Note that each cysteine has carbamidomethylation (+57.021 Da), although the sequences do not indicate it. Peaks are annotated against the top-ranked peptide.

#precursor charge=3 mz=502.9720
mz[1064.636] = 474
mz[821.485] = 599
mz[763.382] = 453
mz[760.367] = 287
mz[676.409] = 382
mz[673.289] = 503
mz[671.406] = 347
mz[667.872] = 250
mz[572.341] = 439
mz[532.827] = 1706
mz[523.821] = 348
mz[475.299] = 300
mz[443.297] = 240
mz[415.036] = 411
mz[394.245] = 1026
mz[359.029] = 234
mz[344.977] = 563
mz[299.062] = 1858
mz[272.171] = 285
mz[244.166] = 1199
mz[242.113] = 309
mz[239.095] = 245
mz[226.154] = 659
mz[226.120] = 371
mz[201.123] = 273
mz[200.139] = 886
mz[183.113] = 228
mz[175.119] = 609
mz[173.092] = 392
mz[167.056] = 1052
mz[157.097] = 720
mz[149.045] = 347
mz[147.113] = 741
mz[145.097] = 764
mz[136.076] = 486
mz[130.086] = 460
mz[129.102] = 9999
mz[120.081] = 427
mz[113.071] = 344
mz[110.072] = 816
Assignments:
147.11 → y1
244.17 → y2
443.30 → y4
572.34 → y5
671.41 → y6
1064.64 → y10
532.83 → y10++
157.10 → b1
130.09 → y1-NH3
226.15 → y2-H2O
475.30 → y9-H2O++
523.82 → y10-H2O++
226.12 → b2-H2O
129.10 → a1
200.14 → internal AK
394.25 → internal AKPP
Candidates:
  [Carbamyl]-LSAKPPAKVEAKPK (99%)
Molecular formula: C68H119N19O19; Theoretical neutral mass: 1505.8930 Da; Error: +0.8 ppm; Matched intensity: 62%; Backbone bonds with an ion: 7 of 13; Species: Homo sapiens; Order not shown by the fragments: S2-K4, P5-K8, A11-K12

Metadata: Organism(s): Homo sapiens. Sample conditions: material: lung tissue; clinical group: lung squamous cell carcinoma tumor; method: label-free LC-MS/MS, Q Exactive, basic reversed-phase fractionation; fraction: bRPLC fraction 02. enzyme=trypsin. Spectra were acquired by HCD fragmentation.